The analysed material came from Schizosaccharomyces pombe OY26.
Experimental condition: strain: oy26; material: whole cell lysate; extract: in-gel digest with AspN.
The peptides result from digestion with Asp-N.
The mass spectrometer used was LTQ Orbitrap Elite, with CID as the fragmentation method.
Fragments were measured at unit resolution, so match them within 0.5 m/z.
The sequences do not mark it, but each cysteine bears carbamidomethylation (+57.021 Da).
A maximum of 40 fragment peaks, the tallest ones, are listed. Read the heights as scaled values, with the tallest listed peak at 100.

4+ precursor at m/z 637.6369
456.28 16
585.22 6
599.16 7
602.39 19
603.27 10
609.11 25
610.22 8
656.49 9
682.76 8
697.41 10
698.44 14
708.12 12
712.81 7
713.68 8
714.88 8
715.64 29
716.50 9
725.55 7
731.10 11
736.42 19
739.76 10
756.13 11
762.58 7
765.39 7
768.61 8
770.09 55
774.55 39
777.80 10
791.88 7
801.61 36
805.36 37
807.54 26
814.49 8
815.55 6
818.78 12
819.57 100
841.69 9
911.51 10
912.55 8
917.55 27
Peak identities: 602.39 is y5, 715.64 is y6, 814.49 is y7, 911.51 is y8, 456.28 is y8++, 712.81 is y19+++, 736.42 is y20+++, 725.55 is b7, 739.76 is b20+++, 801.61 is b22+++, 698.44 is y6-NH3, 697.41 is y6-H2O or a7, 917.55 is b9-H2O or b17++, 716.50 is y6 iso1
Sequence: DILAGRVIPLRLGYVPVINRGQK
Confidence: 90%
Close rivals: none in contention
Mods: none
Molecular formula: C116H199N35O29
Calculated monoisotopic mass: 2546.5173 Da
Bond coverage: 9 of 22
Source protein: Vacuolar protein sorting-associated protein 1 (vps1, Q9URZ5)
Taxon: Schizosaccharomyces pombe
Neutral mass: 2546.518 Da
Residues the ladder does not order: D1-L3, G5-V7, I8-V15, N19-R20, G21-Q22